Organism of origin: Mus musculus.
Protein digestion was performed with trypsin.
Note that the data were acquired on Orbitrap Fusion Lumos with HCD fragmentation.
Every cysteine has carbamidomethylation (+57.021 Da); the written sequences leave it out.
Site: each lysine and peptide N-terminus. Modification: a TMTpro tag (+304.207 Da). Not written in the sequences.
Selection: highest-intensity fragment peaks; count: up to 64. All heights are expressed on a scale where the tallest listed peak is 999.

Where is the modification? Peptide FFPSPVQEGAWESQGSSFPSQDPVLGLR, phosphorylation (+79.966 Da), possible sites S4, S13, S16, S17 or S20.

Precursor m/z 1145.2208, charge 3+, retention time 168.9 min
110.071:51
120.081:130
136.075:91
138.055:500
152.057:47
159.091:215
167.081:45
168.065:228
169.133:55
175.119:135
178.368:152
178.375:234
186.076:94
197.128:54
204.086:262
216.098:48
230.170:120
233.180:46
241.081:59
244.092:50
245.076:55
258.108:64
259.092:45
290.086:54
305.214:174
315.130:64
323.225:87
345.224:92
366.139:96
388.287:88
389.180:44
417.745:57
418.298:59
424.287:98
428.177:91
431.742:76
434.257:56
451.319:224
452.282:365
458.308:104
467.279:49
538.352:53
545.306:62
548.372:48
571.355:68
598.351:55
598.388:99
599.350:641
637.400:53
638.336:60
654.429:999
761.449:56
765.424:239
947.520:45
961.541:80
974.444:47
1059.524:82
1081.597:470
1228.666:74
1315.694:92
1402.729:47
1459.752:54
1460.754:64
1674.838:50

The position is S4, as in FFPS[Phospho]PVQEGAWESQGSSFPSQDPVLGLR. The ion evidence from b6 at 1059.524 and y16 at 1674.838 matches a modified S4 and not a modification on S13. The site that agrees with b6 at 1059.524, y14 at 1459.752 and y16 at 1674.838 is S4 and not S16. Localization to S4 is in line with b6 at 1059.524, y12 at 1315.694 and y14 at 1459.752; localization to S17 is not.

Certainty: very strong, 99%
Fragment ions: 654.429 -> y6, 599.350 -> b2, 1081.597 -> y10, 452.282 -> b1, 765.424 -> b4-H3PO4, 159.091 -> W immonium, 305.214 -> intact tag, 175.119 -> y1, 120.081 -> F immonium, 458.308 -> y4, 424.287 -> a1, 1315.694 -> y12, 345.224 -> y3, 428.177 -> int PSQD, 1059.524 -> b6, 961.541 -> b6-H3PO4, 1228.666 -> y11, 571.355 -> a2, 258.108 -> int QE, 315.130 -> int QEG, 1460.754 -> y14 M+1, 169.133 -> int PV-CO, 1459.752 -> y14, 197.128 -> int PV, 637.400 -> y6-NH3, 244.092 -> int QD, 1674.838 -> y16, 216.098 -> int SQ, 1402.729 -> y13